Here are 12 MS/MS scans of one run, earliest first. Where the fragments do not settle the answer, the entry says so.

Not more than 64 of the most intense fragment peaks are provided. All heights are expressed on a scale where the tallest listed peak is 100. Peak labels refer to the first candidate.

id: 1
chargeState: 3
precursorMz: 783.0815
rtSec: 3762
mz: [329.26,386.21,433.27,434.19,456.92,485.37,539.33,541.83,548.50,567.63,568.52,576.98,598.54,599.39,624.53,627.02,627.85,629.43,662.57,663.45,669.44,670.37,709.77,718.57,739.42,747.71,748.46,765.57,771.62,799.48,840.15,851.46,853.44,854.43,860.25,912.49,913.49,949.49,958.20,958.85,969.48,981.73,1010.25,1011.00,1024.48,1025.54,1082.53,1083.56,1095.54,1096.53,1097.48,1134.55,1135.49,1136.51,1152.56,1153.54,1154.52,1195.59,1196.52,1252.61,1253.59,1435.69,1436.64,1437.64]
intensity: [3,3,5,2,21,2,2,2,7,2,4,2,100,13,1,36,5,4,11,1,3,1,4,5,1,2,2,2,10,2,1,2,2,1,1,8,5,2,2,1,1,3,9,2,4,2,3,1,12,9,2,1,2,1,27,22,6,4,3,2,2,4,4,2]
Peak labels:
mz,ion
433.27,y2 +GK(tmt)
629.43,y4 +PV
912.49,y7 +P(ox)P(ox)G
456.92,y7++
485.37,y8++ +G
1082.53,y9 +P(ox)
1195.59,y10 +P(ox)
598.54,y10++
1252.61,y11 +G
627.02,y11++
662.57,y12++ +A
981.73,y19++
1010.25,y20++ +G
329.26,b1 +(tmt)-V
386.21,b2 +G
853.44,b7
1024.48,b9 +GN
1095.54,b10 +A
548.50,b10++
1152.56,b11 +G
576.98,b11++
1435.69,b14 +P(ox)P(ox)G
718.57,b14++
434.19,y2 13C
913.49,y7 13C
1025.54,b9 13C
1083.56,y9 13C
1096.53,b10 13C
1153.54,b11 13C
1196.52,y10 13C
1253.59,y11 13C
1436.64,b14 13C
Match: (tmt)-VGP(ox)P(ox)GPSGNAGP(ox)P(ox)GP(ox)P(ox)GPVGK(tmt) (0.60) / (tmt)-VGPP(ox)GP(ox)SGNAGP(ox)P(ox)GP(ox)P(ox)GPVGK(tmt) (0.10) / none of these (0.30)
The doubt is over which residue is modified.
Neutral mass: 2346.223 Da

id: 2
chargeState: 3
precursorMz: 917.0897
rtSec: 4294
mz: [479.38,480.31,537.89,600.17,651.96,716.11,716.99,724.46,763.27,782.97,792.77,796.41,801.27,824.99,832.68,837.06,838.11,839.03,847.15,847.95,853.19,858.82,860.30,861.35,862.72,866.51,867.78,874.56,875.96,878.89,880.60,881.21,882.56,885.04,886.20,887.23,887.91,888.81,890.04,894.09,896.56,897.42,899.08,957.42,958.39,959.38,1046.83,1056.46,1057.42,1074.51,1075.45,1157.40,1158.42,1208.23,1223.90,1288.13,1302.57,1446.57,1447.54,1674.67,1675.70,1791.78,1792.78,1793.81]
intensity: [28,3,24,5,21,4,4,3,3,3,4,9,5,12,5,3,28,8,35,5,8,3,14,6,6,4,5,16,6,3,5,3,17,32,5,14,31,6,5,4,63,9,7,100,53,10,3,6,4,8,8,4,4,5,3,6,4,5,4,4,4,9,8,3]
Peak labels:
mz,ion
600.17,y4
763.27,y5 +Y
860.30,y6 +P
957.42,y7 +P
479.38,y7++
1157.40,y9 +TV
1446.57,y11 +EC(cam)
1074.51,b7
537.89,b7++
1302.57,b9 +ID
651.96,b9++
796.41,b11++ +EC(cam)
847.15,b12++ +T
1791.78,b13 +V
896.56,b13++
1075.45,b16++ +PPY
1675.70,b12-NH3
838.11,y13++ or b12-H2O++
887.23,b13-H2O++ or y14-NH3++
861.35,y6 13C
958.39,y7 13C
1158.42,y9 13C
1447.54,y11 13C
1792.78,b13 13C
Match: (tmt)-RGEQC(cam)VDIDEC(cam)TVPPYC(cam)HQR with an M+1 precursor (0.99)
Elemental formula: C110[13C]4H179N34[15N]O38S3 | Cleavages seen: 8 of 19 | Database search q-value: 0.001 | From protein: EGF-containing fibulin-like extracellular matrix protein 1 (Efemp1, Q8BPB5) | Neutral mass: 2748.247 Da (M+1 peak) | Residues whose order the peaks leave open: R1-D7, I8-D9, E10-C11, C17-R20

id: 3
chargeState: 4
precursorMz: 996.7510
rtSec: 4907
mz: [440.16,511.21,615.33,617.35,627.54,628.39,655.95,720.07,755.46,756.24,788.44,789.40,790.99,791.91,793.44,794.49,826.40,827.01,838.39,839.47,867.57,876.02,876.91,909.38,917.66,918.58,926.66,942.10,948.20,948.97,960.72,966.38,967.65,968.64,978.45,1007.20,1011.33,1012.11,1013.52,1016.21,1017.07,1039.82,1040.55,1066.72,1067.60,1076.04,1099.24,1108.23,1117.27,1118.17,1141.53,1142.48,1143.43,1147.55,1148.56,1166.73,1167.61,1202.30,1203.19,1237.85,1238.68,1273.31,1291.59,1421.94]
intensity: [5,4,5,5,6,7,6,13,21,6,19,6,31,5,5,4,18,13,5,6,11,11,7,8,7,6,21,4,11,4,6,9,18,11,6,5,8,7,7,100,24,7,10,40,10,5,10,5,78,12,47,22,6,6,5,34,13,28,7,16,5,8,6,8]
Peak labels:
mz,ion
1147.55,y8
967.65,y16++
1016.21,y17++ +P
1066.72,y18++ +T
1117.27,y19++ +T
1166.73,y20++ +V
1202.30,y21++ +A
1237.85,y22++ +A
1273.31,y23++ +A
1421.94,y26++ +PEA
948.20,y26+++
788.44,b5
1013.52,b7 +PQ
1141.53,b8 +Q
720.07,b11++ +PEA
790.99,b13++ +AA
826.40,b14++ +A
876.02,b15++ +V
926.66,b16++ +T
867.57,y14++ or b6-H2O
789.40,b5 13C
1142.48,b8 13C
1148.56,y8 13C
Match: (tmt)-AQEETPQQPEAAAAVTTPVTPAGHSHPETNSNEK(tmt) with an M+1 precursor (0.99)
Elemental formula: C163[13C]8H270N46[15N]2O61 | Cleavages seen: 12 of 33 | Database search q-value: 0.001 | From protein: Band 4.1-like protein 1 (Epb41l1, Q9Z2H5) | Neutral mass: 3982.975 Da (M+1 peak) | Residues whose order the peaks leave open: A1-T5, P6-Q7, P9-A11, V19-H26, P27-K34

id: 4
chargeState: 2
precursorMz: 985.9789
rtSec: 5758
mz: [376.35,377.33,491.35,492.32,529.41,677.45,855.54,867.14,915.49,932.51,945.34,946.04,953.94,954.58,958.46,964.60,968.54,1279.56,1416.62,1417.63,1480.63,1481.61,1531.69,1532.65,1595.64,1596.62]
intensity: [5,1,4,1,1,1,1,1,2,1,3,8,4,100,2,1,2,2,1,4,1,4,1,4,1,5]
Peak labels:
mz,ion
376.35,y1 +K(tmt)
491.35,y2 +D
677.45,y4 +AD
529.41,b3 +(tmt)-LGE
1480.63,b11
1595.64,b12 +D
377.33,y1 13C
492.32,y2 13C
Match: (tmt)-LGEM(ox)W(diox)NNTAADDK(tmt) (0.35) / none of these (0.65)
Neutral mass: 1969.943 Da

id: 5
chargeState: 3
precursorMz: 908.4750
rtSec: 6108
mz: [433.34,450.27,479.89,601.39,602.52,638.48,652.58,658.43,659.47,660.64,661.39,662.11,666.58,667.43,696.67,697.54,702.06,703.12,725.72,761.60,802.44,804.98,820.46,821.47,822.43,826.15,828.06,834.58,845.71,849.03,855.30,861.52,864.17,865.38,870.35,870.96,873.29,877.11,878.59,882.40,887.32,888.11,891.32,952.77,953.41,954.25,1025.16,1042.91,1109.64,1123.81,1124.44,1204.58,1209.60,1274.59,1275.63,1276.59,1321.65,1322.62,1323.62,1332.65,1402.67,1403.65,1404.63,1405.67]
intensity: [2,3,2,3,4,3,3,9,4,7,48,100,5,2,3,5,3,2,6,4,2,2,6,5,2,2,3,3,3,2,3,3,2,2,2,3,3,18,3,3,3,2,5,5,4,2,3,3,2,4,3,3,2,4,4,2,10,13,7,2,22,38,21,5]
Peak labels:
mz,ion
433.34,y2 +GK(tmt)
601.39,y4 +PA
658.43,y5 +G
1321.65,y12
661.39,y12++
450.27,b2 +(tmt)-GY
820.46,b6
1274.59,b12
1402.67,b14 +GA
802.44,b6-H2O
659.47,y5 13C
Match: (tmt)-GYP(ox)GSIGPTGAAGAP(ox)GP(ox)HGSVGPAGK(tmt) (0.30) / (tmt)-GYP(ox)GSIGPTGAAGAP(ox)GPH(ox)GSVGPAGK(tmt) (0.05) / none of these (0.65)
The doubt is over which residue is modified.
Neutral mass: 2722.403 Da

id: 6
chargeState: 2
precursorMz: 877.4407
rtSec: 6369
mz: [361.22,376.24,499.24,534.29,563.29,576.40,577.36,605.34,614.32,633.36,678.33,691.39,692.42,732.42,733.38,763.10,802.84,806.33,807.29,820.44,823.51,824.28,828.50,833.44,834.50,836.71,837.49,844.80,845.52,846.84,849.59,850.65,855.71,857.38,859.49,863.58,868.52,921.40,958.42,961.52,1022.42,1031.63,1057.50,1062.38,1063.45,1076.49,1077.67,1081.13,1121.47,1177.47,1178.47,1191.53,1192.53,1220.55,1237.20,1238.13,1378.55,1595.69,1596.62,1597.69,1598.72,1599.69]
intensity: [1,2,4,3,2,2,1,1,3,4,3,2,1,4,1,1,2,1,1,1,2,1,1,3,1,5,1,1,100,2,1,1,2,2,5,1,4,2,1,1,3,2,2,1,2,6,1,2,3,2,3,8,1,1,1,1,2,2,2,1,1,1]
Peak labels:
mz,ion
563.29,y4
678.33,y5 +D
1022.42,y9
1121.47,y10 +V
534.29,b2 +(tmt)-NW(kyn)
633.36,b3 +V
732.42,b4 +V
833.44,b5 +T
1076.49,b8 +GAD
1191.53,b9 +D
868.52,precursor-H2O++
733.38,b4 13C
834.50,b5 13C
1077.67,b8 13C
1192.53,b9 13C
Match: (tmt)-NW(kyn)VVTGADDM(ox)QIR (0.90)
Elemental formula: C71[13C]4H121N20[15N]O25S | Cleavages seen: 6 of 12 | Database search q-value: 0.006 | From protein: Coatomer subunit beta' (Copb2, O55029) | Neutral mass: 1752.867 Da | Residues whose order the peaks leave open: N1-W2, G6-D8, M10-R13

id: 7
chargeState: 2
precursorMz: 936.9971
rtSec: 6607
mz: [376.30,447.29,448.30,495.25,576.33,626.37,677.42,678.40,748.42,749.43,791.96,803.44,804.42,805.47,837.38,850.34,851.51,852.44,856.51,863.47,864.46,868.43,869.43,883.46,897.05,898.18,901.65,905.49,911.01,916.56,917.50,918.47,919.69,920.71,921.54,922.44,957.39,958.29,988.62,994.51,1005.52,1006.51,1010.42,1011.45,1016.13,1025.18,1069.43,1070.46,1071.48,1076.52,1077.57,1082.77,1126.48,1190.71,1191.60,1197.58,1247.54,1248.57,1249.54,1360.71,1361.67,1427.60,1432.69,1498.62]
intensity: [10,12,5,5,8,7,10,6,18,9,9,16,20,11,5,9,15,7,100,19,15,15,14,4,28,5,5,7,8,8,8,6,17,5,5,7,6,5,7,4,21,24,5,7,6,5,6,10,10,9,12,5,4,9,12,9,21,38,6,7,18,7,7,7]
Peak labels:
mz,ion
376.30,y1 +K(tmt)
447.29,y2 +A
576.33,y3 +E
677.42,y4 +T
748.42,y5 +A
863.47,y6 +D
1005.52,y8 +AA
1076.52,y9 +A
1190.71,y10 +N
1247.54,y11 +G
1360.71,y12 +L
626.37,b6
868.43,b9 +GNA
1010.42,b11 +AA
916.56,y7-H2O
988.62,y8-NH3
495.25,b5-H2O
850.34,b9-H2O
921.54,b10-H2O
922.44,b10-NH3
448.30,y2 13C
678.40,y4 13C
749.43,y5 13C
Match: EAQLALGNAAADATEAK(tmt) (0.99)
Elemental formula: C76[13C]4H134N21[15N]O29 | Cleavages seen: 11 of 16 | From protein: Laminin subunit gamma-1 (Lamc1, P02468) | Neutral mass: 1871.980 Da | Residues whose order the peaks leave open: E1-A5

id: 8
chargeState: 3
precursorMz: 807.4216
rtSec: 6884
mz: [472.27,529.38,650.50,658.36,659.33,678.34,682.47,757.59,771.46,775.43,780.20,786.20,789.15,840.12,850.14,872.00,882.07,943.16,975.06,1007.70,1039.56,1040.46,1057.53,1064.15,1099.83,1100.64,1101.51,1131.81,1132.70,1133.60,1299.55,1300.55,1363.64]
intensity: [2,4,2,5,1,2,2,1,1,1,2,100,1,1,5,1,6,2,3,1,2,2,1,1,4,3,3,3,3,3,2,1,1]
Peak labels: none
Match: no confident match
Neutral mass: 2419.243 Da

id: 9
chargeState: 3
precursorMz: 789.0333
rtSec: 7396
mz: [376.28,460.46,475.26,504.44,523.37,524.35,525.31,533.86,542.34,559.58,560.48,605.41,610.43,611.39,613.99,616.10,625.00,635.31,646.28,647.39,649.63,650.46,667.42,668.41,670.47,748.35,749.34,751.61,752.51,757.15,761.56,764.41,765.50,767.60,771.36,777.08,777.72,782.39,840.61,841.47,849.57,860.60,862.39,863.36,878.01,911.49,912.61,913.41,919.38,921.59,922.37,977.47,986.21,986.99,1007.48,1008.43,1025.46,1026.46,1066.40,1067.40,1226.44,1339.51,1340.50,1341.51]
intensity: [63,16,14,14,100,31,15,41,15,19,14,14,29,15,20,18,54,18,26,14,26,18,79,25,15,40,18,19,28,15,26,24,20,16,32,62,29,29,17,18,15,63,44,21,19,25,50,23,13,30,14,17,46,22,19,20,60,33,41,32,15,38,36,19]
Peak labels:
mz,ion
376.28,y1 +K(tmt)
523.37,y2 +F
610.43,y3 +S
667.42,y4 +G
782.39,y5 +D
911.49,y6 +E
1025.46,y7 +N
475.26,b2 +(tmt)-NM
635.31,b3 +C(cam)
748.35,b4 +L
862.39,b5 +N
919.38,b6 +G
1066.40,b7 +M(ox)
1226.44,b8 +C(cam)
613.99,b8++
1339.51,b9 +I
670.47,b9++
849.57,b12++ +NED
878.01,b13++ +G
921.59,b14++ +S
764.41,y5-H2O
1007.48,y7-H2O
1008.43,y7-NH3
912.61,b14-H2O++
524.35,y2 13C
611.39,y3 13C
668.41,y4 13C
749.34,b4 13C
863.36,b5 13C
1026.46,y7 13C
1067.40,b7 13C
1340.50,b9 13C
Match: (tmt)-NMC(cam)LNGM(ox)C(cam)INEDGSFK(tmt) with an M+1 precursor (0.99)
Elemental formula: C91[13C]8H160N24[15N]2O32S4 | Cleavages seen: 14 of 15 | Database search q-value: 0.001 | Neutral mass: 2364.078 Da (M+1 peak) | Residues whose order the peaks leave open: N1-M2

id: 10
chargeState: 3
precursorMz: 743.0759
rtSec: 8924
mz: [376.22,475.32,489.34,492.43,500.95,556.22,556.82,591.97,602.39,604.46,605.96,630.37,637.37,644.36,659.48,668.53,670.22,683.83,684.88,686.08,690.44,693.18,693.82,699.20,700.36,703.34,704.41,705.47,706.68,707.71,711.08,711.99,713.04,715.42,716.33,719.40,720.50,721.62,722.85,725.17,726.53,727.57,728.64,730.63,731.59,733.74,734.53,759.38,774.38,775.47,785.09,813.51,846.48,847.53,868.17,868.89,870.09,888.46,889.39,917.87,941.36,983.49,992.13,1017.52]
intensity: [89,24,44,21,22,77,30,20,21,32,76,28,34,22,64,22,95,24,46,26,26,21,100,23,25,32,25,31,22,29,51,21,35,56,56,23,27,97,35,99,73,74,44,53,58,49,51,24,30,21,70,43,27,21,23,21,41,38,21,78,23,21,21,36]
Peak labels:
mz,ion
376.22,y1 +K(tmt)
489.34,y2 +L
602.39,y3 +L
659.48,y4 +G
774.38,y5 +N(deam)
888.46,y6 +N
1017.52,y7 +E
630.37,b3 +(tmt)-TWL
759.38,b4 +E
846.48,b5 +S
983.49,b6 +H
492.43,b6++
556.22,b7++ +Q
605.96,b8++ +V
670.22,b9++ +E
727.57,b10++ +N
785.09,b11++ +N(deam)
813.51,b12++ +G
870.09,b13++ +L
889.39,y6 13C
Match: (tmt)-TWLESHQVENN(deam)GLLK(tmt) (0.95)
Elemental formula: C94[13C]8H161N23[15N]2O30 | Cleavages seen: 12 of 14 | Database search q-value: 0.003 | From protein: Laminin subunit alpha-3 (Lama3, Q61789) | Neutral mass: 2226.206 Da | Residues whose order the peaks leave open: T1-L3

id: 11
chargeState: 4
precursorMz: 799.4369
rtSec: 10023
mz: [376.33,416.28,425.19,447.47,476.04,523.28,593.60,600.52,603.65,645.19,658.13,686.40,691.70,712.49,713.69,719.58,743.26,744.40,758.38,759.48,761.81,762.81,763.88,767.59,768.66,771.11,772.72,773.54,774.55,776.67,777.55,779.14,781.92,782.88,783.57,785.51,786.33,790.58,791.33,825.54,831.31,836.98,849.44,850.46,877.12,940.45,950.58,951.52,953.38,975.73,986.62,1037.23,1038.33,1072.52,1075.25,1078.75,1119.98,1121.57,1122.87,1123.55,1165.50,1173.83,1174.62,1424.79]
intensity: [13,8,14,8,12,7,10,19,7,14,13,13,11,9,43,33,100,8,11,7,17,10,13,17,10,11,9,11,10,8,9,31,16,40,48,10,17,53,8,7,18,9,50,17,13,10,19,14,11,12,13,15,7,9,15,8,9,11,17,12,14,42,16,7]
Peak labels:
mz,ion
376.33,y1 +K(tmt)
523.28,y2 +M(ox)
849.44,y5 +PTQ
950.58,y6 +T
476.04,y6++
779.14,y12++
686.40,b4
743.26,b5 +G
600.52,b7++ +VK(tmt)
986.62,b14++
1037.23,b15++ +T
1123.55,b17++ +TA
1173.83,b18++ +T
416.28,y5-H2O++
825.54,b6-NH3
1078.75,b16-H2O++
744.40,b5 13C
850.46,y5 13C
951.52,y6 13C
Match: (tmt)-DLLN(deam)GVK(tmt)PQDVDFATTATPTQM(ox)K(tmt) (0.85) / none of these (0.15)
Elemental formula: C132[13C]12H235N30[15N]3O45S | Cleavages seen: 10 of 22 | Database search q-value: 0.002 | From protein: CCA tRNA nucleotidyltransferase 1, mitochondrial (Trnt1, Q8K1J6) | Neutral mass: 3193.718 Da | Residues whose order the peaks leave open: D1-N4, V6-K7, P8-V11, D12-A14, T16-A17, P19-Q21

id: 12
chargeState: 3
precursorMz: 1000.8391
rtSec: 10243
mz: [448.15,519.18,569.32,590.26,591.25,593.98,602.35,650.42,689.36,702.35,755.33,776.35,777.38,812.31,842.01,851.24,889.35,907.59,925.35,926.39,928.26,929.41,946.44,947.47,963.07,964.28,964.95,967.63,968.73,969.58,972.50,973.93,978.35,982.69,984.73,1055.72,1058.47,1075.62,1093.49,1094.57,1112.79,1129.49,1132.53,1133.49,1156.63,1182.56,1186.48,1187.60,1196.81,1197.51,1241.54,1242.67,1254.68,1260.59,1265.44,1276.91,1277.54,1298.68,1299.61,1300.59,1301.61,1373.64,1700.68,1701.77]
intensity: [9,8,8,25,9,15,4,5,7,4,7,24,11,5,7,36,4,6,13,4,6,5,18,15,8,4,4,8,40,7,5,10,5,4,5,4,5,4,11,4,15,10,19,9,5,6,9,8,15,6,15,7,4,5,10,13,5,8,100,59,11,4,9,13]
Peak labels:
mz,ion
448.15,y4
519.18,y5 +A
590.26,y6 +A
689.36,y7 +V
776.35,y8 +S
889.35,y9 +L
946.44,y10 +G
1075.62,y11 +E
1132.53,y12 +G
1260.59,y13 +Q
1373.64,y14 +L
1700.68,y17 +PTE
851.24,y17++
907.59,y18++ +L
602.35,b4
1129.49,b9
1186.48,b10 +G
593.98,b10++
1299.61,b11 +L
1112.79,b20++
1241.54,b23++ +SVA
1276.91,b24++ +A
842.01,y17-H2O++
925.35,b16-H2O++
1196.81,b22-H2O++
591.25,y6 13C
777.38,y8 13C
1133.49,y12 13C
1187.60,b10 13C
1300.59,b11 13C
Match: (tmt)-VEGSPTEEAGLPTELQGEGLSVAASEGR with an M+1 precursor (0.99)
Elemental formula: C123[13C]4H208N33[15N]O49 | Cleavages seen: 15 of 27 | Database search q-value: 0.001 | From protein: Lipopolysaccharide-responsive and beige-like anchor protein (Lrba, E9Q3Y4) | Neutral mass: 2999.495 Da (M+1 peak) | Residues whose order the peaks leave open: V1-S4, P5-A9, P12-E14, S25-R28

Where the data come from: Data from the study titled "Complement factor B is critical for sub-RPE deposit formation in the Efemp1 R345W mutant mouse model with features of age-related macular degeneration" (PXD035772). Material from Mus musculus was analysed. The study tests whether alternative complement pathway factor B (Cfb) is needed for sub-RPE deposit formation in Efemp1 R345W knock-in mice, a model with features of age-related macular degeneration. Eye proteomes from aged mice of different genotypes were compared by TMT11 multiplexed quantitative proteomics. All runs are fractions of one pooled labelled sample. Digestion enzyme: trypsin. Setup: Orbitrap Fusion Lumos, CID. Fragment tolerance: 0.5 m/z.